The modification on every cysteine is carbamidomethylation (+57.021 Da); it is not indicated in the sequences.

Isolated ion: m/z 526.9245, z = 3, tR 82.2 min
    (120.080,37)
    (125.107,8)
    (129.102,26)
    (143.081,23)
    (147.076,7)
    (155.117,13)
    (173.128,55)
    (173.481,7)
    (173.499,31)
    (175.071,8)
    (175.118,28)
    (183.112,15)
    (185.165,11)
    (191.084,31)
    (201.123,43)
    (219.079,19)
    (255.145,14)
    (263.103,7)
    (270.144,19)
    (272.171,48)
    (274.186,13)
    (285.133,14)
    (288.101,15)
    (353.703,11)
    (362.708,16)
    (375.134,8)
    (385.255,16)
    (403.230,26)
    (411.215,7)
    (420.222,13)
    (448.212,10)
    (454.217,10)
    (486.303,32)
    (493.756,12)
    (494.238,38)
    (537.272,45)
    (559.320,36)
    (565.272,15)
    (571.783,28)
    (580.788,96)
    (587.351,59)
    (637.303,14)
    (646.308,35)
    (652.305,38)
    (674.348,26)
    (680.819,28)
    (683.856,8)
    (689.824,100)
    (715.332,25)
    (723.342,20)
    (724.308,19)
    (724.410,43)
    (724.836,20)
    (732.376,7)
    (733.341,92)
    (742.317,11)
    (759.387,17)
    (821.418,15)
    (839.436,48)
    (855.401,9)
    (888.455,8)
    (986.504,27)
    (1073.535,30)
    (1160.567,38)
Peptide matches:
1. LSSMSSFDHTTLPR 99%
Modifications: none; Molecular formula: C67H107N19O23S; Calculated mass: 1577.7508 Da; Matched intensity: 69%; Cleavages seen: 13 of 13; Protein match: Cis-aconitate decarboxylase (Acod1, P54987); Protein positions: 471-484; Neutral mass: 1577.752 Da; Residues whose order the peaks leave open: none
Peak annotations: 120.080 (imm(F)), 147.076 (SS-CO internal), 173.128 (a2), 175.071 (SS internal), 175.118 (y1), 183.112 (b2-H2O), 191.084 (SM-CO internal), 201.123 (b2), 219.079 (SM internal), 255.145 (y2-NH3), 263.103 (FD internal), 270.144 (b3-H2O), 272.171 (y2), 353.703 (y6-H2O^2+), 362.708 (y6^2+), 385.255 (y3), 411.215 (y7-H2O^2+), 420.222 (y7^2+), 486.303 (y4), 493.756 (y8^2+), 537.272 (y9^2+), 571.783 (y10-H2O^2+), 580.788 (y10^2+), 587.351 (y5), 637.303 (y11-H2O^2+), 646.308 (y11^2+), 680.819 (y12-H2O^2+), 689.824 (y12^2+), 724.410 (y6), 733.341 (y13^2+), 821.418 (y7-H2O), 839.436 (y7), 986.504 (y8), 1073.535 (y9), 1160.567 (y10)

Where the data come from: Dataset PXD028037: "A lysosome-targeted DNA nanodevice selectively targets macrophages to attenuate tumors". Sample species: Mus musculus. Protease: trypsin. MS/MS on Orbitrap Fusion Lumos, fragmentation by HCD.